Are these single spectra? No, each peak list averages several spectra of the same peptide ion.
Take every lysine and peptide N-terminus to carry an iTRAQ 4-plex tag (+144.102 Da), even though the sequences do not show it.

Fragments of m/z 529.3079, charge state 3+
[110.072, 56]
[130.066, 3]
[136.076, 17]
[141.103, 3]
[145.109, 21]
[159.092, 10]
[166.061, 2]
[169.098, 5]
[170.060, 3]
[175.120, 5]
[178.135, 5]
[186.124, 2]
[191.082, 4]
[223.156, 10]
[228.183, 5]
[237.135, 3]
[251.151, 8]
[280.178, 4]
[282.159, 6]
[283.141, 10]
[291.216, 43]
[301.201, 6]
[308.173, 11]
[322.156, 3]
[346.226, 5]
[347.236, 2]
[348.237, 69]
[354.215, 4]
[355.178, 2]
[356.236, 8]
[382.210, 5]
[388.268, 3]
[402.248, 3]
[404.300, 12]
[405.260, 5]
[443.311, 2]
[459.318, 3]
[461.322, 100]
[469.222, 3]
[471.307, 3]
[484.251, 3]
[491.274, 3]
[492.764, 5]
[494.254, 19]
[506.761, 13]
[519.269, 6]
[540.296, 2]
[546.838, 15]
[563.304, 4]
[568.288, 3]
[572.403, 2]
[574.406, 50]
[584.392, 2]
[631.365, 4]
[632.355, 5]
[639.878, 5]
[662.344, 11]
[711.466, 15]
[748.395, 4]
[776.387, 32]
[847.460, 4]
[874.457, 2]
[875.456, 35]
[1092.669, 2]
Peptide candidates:
1. YWPANVHIIGK	99%
Theoretical neutral mass: 1584.9020 Da; Share of listed intensity explained: 85%; Backbone bonds with an ion: 9 of 10; Residues whose order the peaks leave open: P3-A4
Assigned peaks:
110.072 → imm H
136.076 → imm Y
141.103 → int(PA-CO)
145.109 → intact tag
159.092 → imm W
169.098 → int(PA)
223.156 → int(HI-CO)
237.135 → int(VH)
251.151 → int(HI)
280.178 → a1
283.141 → int(PAN)
291.216 → y1
308.173 → b1
348.237 → y2
355.178 → int(WPA)
356.236 → y5++
382.210 → int(PANV)
443.311 → y3-H2O
461.322 → y3
469.222 → int(WPAN)
494.254 → b2
506.761 → b7++
519.269 → int(PANVH)
546.838 → y9++
563.304 → b8++
574.406 → y4
631.365 → y10-NH3++
632.355 → int(PANVHI)
639.878 → y10++
662.344 → b4
711.466 → y5
748.395 → a5
776.387 → b5
847.460 → a6
875.456 → b6
1092.669 → y9

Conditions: Sample species: Plasmodium falciparum. Spectra were acquired by HCD fragmentation.